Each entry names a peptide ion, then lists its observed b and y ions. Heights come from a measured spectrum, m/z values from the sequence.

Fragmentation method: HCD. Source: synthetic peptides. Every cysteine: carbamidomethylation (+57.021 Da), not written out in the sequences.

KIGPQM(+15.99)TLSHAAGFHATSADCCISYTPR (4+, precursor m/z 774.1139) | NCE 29
175.1190	71	y1
242.1863	44	b2
272.1717	211	y2
373.2194	166	y3
448.7184	23	y7++
528.7337	39	y8++
531.6049	98	b15+++
536.2827	240	y4
555.2839	130	b16+++
555.2922	130	b10++
588.9665	64	b17+++
590.8108	75	b11++
617.9772	36	b18+++
623.3148	999	y5
626.3293	55	b12++
654.8401	35	b13++
679.9985	199	b20+++
728.3743	115	b14++
733.3421	96	b21+++
736.3988	358	y6
736.9898	32	y20+++
796.9037	53	b15++
832.4223	67	b16++
853.3910	52	b24+++
896.4294	184	y7
951.4232	104	y26+++
992.9357	46	y18++
1019.4942	95	b20++
1056.4601	126	y8
1099.5095	53	b21++
1171.4871	103	y9
1179.5248	53	b22++
1242.5242	65	y10
1329.5562	68	y11
1430.6039	68	y12

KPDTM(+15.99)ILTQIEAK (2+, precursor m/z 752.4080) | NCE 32
147.1128	503	y1
218.1499	999	y2
226.1550	355	b2
341.1819	222	b3
347.1925	397	y3
408.2202	47	b7++
442.2296	98	b4
458.7440	78	b8++
460.2766	241	y4
522.7733	115	b9++
579.3154	22	b10++
582.3207	30	y10++
588.3351	122	y5
589.2650	77	b5
643.8367	20	b11++
679.3552	106	b12++
688.3605	367	y12++
689.3828	370	y6
702.3491	221	b6
802.4669	326	y7
815.4332	233	b7
915.5510	219	y8
916.4808	171	b8
1044.5394	416	b9
1062.5863	58	y9
1157.6234	145	b10
1163.6340	152	y10
1278.6610	135	y11
1286.6660	163	b11
1357.7031	98	b12
1375.7137	202	y12

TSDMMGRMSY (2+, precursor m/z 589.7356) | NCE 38
182.0812	433	y1
189.0870	297	b2
269.1132	150	y2
304.1139	634	b3
400.1537	31	y3
435.1544	34	b4
556.2548	75	y4
613.2762	848	y5
744.3168	999	y6
875.3572	756	y7
990.3842	700	y8
1077.4163	258	y9

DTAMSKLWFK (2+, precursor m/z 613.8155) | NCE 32
147.1128	451	y1
217.0819	492	b2
288.1190	404	b3
294.1812	463	y2
361.2234	14	y5++
404.7394	74	y6++
419.1595	74	b4
470.2597	268	y7++
480.2605	436	y3
505.7782	540	y8++
506.1915	80	b5
556.3021	300	y9++
593.3446	298	y4
634.2865	35	b6
721.4396	206	y5
747.3705	199	b7
808.4716	999	y6
933.4499	140	b8
939.5121	708	y7
1010.5492	604	y8
1080.5183	70	b9

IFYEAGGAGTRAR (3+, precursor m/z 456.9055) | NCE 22
175.1190	11	y1
261.1598	118	b2
344.6961	3	y7++
373.2068	43	y8++
408.7254	113	y9++
424.2231	14	b3
473.2467	148	y10++
553.2657	5	b4
554.7783	999	y11++
628.3126	282	y12++

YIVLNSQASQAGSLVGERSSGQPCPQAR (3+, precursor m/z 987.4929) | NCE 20
277.1547	957	b2
376.2231	999	b3
471.2674	52	y4
489.3072	384	b4
603.3501	224	b5
690.3821	173	b6
715.3337	431	y13++
728.3508	152	y6
764.8679	97	y14++
818.4407	126	b7
864.9260	70	y16++
889.4778	138	b8
893.4366	333	y17++
928.9552	294	y18++
976.5098	241	b9
992.9845	152	y19++
1036.5005	616	y20++
1072.0190	556	y21++
1136.0483	377	y22++
1175.6055	98	b11
1179.5643	556	y23++
1236.5858	670	y24++
1293.1279	309	y25++
1294.1321	980	b25++
1342.6621	217	y26++

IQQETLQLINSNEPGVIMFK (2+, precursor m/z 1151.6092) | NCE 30
147.1128	98	y1
242.1499	229	b2
294.1812	186	y2
370.2085	157	b3
425.2217	366	y3
499.2511	155	b4
538.3058	359	y4
600.2988	205	b5
713.3828	215	b6
791.4484	999	y7
841.4414	147	b7
920.4910	120	y8
954.5255	242	b8
1034.5339	129	y9
1121.5659	247	y10
1235.6089	657	y11
1348.6930	576	y12
1461.7770	398	y13
1589.8356	255	y14
1702.9197	148	y15

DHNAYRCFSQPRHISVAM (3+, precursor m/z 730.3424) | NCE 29
150.0583	905	y1
221.0954	817	y2
253.0931	740	b2
320.1638	86	y3
367.1360	206	b3
407.1959	52	y4
438.1732	66	b4
459.1878	52	b7++
532.7220	96	b8++
640.2673	163	b10++
766.8442	213	b12++
835.3737	690	b13++
876.4271	189	y14++
891.9157	479	b14++
910.4927	228	y8
911.9456	318	y15++
935.4317	999	b15++
968.9671	960	y16++
984.9659	943	b16++
1020.4845	656	b17++

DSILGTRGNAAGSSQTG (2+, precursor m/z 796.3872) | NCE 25
177.0870	230	y2
203.0663	50	b2
305.1456	255	y3
316.1503	539	b3
392.1776	204	y4
429.2344	271	b4
479.2096	101	y5
486.2558	78	b5
493.2567	65	b10++
528.7753	58	b11++
536.2311	293	y6
557.2860	92	b12++
582.2736	20	y13++
587.3035	43	b6
600.8020	146	b13++
607.2682	321	y7
638.8157	205	y14++
644.3180	98	b14++
678.3053	137	y8
695.3577	62	y15++
708.3473	247	b15++
743.4046	241	b7
758.8712	999	b16++
800.4261	58	b8
849.3697	81	y10
914.4690	247	b9
985.5061	534	b10
1005.4708	89	y11
1056.5432	835	b11
1106.5184	82	y12
1113.5647	315	b12
1163.5399	488	y13
1200.5967	481	b13
1276.6240	122	y14
1287.6288	305	b14
1415.6874	79	b15

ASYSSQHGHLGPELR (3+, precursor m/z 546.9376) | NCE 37
159.0764	232	b2
175.1190	242	y1
257.6528	50	y4++
288.2030	551	y2
322.1397	12	b3
342.7056	8	y6++
409.1718	16	b4
411.2350	71	y7++
417.2456	38	y3
439.7458	61	y8++
478.2045	17	b9++
508.2752	443	y9++
514.2984	232	y4
571.3198	999	y5
615.8206	296	y11++
659.3365	800	y12++
684.4039	536	y6
732.8469	24	b14++
740.8682	244	y13++
784.3842	110	y14++
821.4628	349	y7
878.4843	742	y8
955.4017	10	b9
1015.5432	278	y9
1143.6018	29	y10
1230.6338	23	y11
1317.6658	12	y12

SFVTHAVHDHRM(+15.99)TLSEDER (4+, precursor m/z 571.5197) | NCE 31
175.1190	113	y1
235.1077	580	b2
304.1616	999	y2
334.1761	51	b3
419.1885	46	y3
435.2238	22	b4
440.2272	16	b8++
468.8773	14	y11+++
497.7407	35	b9++
514.5635	43	y12+++
547.5864	11	y13+++
548.2311	30	y4
550.2719	101	b14+++
571.2654	102	y14+++
572.2827	146	b5
576.7693	35	y9++
616.9517	296	y15+++
635.2631	129	y5
643.3198	39	b6
644.3207	26	b11++
645.2988	751	y10++
650.6343	593	y16+++
660.6391	79	b17+++
683.6570	751	y17+++
702.8123	117	y11++
732.6799	48	y18+++
748.3472	32	y6
771.3417	146	y12++
820.8759	145	y13++
824.9043	205	b14++
849.3948	13	y7
856.3945	251	y14++
924.9240	46	y15++

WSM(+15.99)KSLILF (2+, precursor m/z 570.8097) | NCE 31
166.0863	970	y1
274.1186	77	b2
279.1703	966	y2
375.1862	80	b6++
421.1540	102	b3
431.7282	105	b7++
549.2490	84	b4
636.2810	71	b5
720.4655	38	y6
749.3651	548	b6
862.4492	999	b7
867.5009	70	y7
954.5328	120	y8
975.5332	154	b8